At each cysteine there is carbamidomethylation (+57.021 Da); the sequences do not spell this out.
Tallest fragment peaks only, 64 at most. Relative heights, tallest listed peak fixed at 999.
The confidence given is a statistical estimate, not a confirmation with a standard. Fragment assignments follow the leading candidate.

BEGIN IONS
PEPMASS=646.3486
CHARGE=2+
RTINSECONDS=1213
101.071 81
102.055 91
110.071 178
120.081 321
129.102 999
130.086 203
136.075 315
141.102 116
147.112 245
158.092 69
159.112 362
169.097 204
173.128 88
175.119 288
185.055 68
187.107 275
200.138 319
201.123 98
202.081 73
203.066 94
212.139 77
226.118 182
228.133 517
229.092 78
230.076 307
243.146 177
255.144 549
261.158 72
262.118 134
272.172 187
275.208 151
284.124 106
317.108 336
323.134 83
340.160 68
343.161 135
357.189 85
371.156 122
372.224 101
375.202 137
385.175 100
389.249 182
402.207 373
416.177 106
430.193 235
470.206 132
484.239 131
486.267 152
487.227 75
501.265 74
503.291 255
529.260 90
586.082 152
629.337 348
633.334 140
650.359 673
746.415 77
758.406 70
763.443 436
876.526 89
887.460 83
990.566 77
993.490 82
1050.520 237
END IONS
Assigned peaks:
| m/z | ion |
|---|---|
| 120.081 | imm(F) |
| 129.102 | y1-H2O |
| 130.086 | y1-NH3 |
| 147.112 | y1 |
| 159.112 | a2 |
| 169.097 | b2-H2O |
| 187.107 | b2 |
| 275.208 | y2 |
| 284.124 | b3-H2O |
| 317.108 | internal SDN |
| 343.161 | internal DNL |
| 357.189 | internal NNK |
| 372.224 | y3-NH3 |
| 375.202 | internal IFN |
| 389.249 | y3 |
| 416.177 | b4 |
| 430.193 | internal SDNL |
| 486.267 | y4-NH3 |
| 501.265 | a5 |
| 503.291 | y4 |
| 529.260 | b5 |
| 633.334 | y5-NH3 |
| 650.359 | y5 |
| 746.415 | y6-NH3 |
| 763.443 | y6 |
| 876.526 | y7 |
| 990.566 | y8 |
Best match: VSDNLIFNNKK - strong, 90%
Calculated mass: 1290.6932 Da | Backbone bonds with an ion: 9 of 10 | Taxon: Plasmodium falciparum | Observed mass: 1290.683 Da | Order not fixed by the main ion series: V1-S2

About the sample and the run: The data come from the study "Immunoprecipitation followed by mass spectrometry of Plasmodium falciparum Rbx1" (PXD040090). The sample was obtained from Plasmodium falciparum 3D7. Peptides were produced with trypsin as the protease. Instrument and fragmentation method: Q Exactive HF, HCD.